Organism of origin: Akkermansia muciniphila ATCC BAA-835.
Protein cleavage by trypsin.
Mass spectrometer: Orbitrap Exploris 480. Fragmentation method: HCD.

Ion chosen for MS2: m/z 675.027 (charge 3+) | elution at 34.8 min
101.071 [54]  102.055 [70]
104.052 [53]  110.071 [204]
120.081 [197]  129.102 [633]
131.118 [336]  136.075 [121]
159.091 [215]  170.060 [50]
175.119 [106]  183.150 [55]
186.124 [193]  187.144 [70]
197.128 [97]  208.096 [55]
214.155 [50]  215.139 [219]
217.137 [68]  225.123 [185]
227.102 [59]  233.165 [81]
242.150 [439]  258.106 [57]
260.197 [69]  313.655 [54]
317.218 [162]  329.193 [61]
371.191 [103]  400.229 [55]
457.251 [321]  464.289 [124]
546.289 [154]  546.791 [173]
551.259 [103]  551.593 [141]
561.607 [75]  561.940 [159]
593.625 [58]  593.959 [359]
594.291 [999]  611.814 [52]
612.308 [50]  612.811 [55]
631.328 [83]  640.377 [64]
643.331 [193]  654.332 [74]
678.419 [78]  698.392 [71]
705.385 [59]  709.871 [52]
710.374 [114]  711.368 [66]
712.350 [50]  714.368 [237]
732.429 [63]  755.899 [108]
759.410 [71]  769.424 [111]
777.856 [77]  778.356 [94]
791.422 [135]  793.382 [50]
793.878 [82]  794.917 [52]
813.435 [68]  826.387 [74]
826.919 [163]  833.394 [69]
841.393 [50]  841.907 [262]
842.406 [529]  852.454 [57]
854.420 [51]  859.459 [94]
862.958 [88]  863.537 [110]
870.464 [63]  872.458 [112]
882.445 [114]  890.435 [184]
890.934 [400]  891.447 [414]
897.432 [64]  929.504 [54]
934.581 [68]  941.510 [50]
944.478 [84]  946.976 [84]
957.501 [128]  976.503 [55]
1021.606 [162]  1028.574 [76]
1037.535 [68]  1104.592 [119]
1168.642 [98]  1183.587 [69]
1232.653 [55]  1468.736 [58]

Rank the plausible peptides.
LQEAADNLM(+15.99)SAGKTLFGKI
Conf.: fairly confident, 90%
Next best: none in contention

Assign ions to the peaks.
| m/z | ion |
|---|---|
| 242.150 | b2 |
| 891.447 | y17^2 |
| 120.081 | Imm-F |
| 225.123 | b2-NH3 |
| 1021.606 | y10 |
| 317.218 | y3 |
| 791.422 | y15^2 |
| 464.289 | y4 |
| 882.445 | b17^2 |
| 863.537 | y8 |
| 755.899 | y14^2 |
| 371.191 | b3 |
| 1168.642 | y11 |
| 859.459 | y17-CH4SO^2 |
| 946.976 | y18-NH3^2 |
| 678.419 | y6 |
| 698.392 | y13^2 |
| 102.055 | Imm-E |
| 260.197 | y2 |
| 934.581 | y9 |
| 101.071 | Imm-Q |
| 104.052 | Imm-M |
| 214.155 | a2 |
Apparently also in the isolation window: ATRPTLETSPEWVKQYVAWGAGPR/4 at m/z 675.85, with y1 175.119, b3 329.193, y4 400.229, y5 457.251, b6 640.377, y6 643.331, y7 714.368, b7 769.424, y8 813.435, b8 870.464, b9 957.501, y9 976.503, y11 1232.653, b13 1468.736